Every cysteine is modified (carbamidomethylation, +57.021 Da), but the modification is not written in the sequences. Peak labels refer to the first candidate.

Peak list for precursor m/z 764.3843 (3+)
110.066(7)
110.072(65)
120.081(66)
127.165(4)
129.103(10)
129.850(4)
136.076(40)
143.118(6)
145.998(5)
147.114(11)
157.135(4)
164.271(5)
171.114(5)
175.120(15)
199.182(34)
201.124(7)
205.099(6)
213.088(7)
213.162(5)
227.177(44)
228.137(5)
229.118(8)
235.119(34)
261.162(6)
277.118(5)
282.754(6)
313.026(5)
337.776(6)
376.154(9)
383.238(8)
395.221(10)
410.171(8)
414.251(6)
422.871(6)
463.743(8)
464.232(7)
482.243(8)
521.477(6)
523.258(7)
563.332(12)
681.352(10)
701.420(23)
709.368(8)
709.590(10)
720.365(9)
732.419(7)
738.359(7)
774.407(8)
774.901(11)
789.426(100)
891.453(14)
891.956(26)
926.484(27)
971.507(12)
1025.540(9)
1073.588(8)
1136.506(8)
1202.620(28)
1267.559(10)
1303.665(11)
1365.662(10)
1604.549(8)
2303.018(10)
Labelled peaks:
110.072,H immonium
120.081,F immonium
129.103,y1-18
136.076,Y immonium
147.114,y1
205.099,b2
235.119,internal PH
261.162,internal LF
383.238,y3-17
395.221,y6^2+
463.743,y7^2+
563.332,y4
774.407,y12^2+
789.426,y6
891.453,y14^2+
891.956,y14^2+ M+1
926.484,y7
1025.540,y8
1303.665,y10
1365.662,b12
Candidate: FGTGFPHMLFMVHPEYRPK - 99%
Modified residues: none
Chemical formula: C109H155N27O24S2
Precursor error: +5.7 ppm
Intensity explained: 54%
Bonds covered: 9 of 18
From protein: Casein kinase II subunit beta (CSNK2B, P67870)
Protein positions: 159-177
Protein's organism: Homo sapiens
Neutral mass: 2290.131 Da
Residues whose order the peaks leave open: F1-G2, T3-F5, P6-H7, M8-L9, F10-M11, P14-E15, Y16-P18

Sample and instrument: Material from Homo sapiens was analysed. For these spectra the fragmentation method was HCD.